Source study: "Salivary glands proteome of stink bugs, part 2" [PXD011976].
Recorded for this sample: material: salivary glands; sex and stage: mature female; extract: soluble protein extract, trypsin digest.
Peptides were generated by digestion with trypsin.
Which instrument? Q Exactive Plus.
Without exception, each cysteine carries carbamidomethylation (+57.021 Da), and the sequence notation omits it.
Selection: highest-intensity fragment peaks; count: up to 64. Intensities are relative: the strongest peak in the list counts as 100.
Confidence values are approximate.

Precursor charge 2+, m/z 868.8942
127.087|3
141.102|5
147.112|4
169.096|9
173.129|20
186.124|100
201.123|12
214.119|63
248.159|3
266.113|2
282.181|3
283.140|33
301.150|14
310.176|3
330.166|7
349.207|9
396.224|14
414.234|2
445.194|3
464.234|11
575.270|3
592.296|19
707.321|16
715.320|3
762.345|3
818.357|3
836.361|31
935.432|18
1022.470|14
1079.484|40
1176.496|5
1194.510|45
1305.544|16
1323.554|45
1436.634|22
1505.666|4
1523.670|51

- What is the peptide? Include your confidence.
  {"NVSLEDGSVEDQDTTK": 0.99}

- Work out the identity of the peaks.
  147.112 (y1); 173.129 (SL-CO internal); 186.124 (a2); 201.123 (SL internal); 214.119 (b2); 248.159 (y2); 283.140 (b3-H2O); 301.150 (b3); 330.166 (SLE internal); 349.207 (y3); 396.224 (b4-H2O); 414.234 (b4); 445.194 (SLED internal); 464.234 (y4); 575.270 (y5-NH3); 592.296 (y5); 707.321 (y6); 715.320 (b7); 762.345 (y14(2+)); 818.357 (y7-H2O); 836.361 (y7); 935.432 (y8); 1022.470 (y9); 1079.484 (y10); 1176.496 (y11-H2O); 1194.510 (y11); 1305.544 (y12-H2O); 1323.554 (y12); 1436.634 (y13); 1505.666 (y14-H2O); 1523.670 (y14)

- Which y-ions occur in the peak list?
  y1, y2, y3, y4, y5, y6, y7, y8, y9, y10, y11, y12, y13 and y14.

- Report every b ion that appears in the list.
  b2, b3, b4 and b7.

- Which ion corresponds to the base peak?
  The signal at m/z 186.124 is annotated a2: the first 2 residues (NV), charge 1+, minus CO.